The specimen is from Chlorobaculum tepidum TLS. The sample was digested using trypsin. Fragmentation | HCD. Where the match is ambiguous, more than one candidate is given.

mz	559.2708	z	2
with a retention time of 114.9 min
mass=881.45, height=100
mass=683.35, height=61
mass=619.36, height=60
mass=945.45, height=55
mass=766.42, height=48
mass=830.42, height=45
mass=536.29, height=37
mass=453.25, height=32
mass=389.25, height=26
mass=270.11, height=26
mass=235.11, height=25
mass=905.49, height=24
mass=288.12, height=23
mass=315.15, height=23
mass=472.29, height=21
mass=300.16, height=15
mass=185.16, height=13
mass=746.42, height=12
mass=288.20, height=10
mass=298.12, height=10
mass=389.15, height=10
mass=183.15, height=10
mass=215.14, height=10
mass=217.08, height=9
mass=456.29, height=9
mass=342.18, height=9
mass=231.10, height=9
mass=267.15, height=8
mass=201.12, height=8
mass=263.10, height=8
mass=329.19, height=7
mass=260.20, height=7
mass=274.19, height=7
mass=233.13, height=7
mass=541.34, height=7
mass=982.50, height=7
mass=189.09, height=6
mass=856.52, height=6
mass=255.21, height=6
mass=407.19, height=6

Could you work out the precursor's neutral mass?
Neutral mass: 1116.527 Da; formula: (m/z − 1.00728) × 2.

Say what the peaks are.
288.20,y2
389.25,y3
536.29,y4
683.35,y5
342.18,y5++
830.42,y6
945.45,y7
288.12,b3
472.29,y4-CH4SO
619.36,y5-CH4SO
766.42,y6-CH4SO
881.45,y7-CH4SO
982.50,y8-CH4SO
270.11,b3-H2O

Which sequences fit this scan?
ATDFFM[Oxidation]TLR (confidence 0.99)

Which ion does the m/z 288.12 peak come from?
Assignment for m/z 288.12: b3, i.e. the first 3 residues (ATD), charge 1+.

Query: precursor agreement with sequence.
Theory gives m/z 559.2710; the error is then -0.3 ppm.

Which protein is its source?
Hydrogenase/sulfur reductase, alpha subunit (hydA, Q8KB95), residues 194 to 202.

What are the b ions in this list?
b3.